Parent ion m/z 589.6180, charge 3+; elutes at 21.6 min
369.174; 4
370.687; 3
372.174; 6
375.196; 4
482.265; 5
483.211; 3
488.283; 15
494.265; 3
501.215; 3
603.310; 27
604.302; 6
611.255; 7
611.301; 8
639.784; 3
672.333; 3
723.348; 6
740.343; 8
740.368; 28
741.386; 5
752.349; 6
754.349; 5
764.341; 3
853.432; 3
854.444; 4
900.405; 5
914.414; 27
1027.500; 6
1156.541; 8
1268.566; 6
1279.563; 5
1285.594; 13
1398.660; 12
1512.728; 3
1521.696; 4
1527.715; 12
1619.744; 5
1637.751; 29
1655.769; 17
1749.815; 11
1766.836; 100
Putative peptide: [Carbamyl]-DVDAAYMNKVELEAR
P(correct): 25%
Identified fragments: 375.196 y3, 488.283 y4, 1279.563 b11, 1521.696 b13, 752.349 b13-H2O++, 1766.836 p

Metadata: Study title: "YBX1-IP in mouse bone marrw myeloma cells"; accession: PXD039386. In terms of species, the sample is from Mus musculus. Conditions of this sample: material: bone marrow myeloma cells; treatment: immunoprecipitation with anti-YBX1 antibody; extract: YBX1 immunoprecipitate, in-gel trypsin digest. Proteins were cut into peptides with trypsin. Instrument: Q Exactive HF (fragmentation by CID).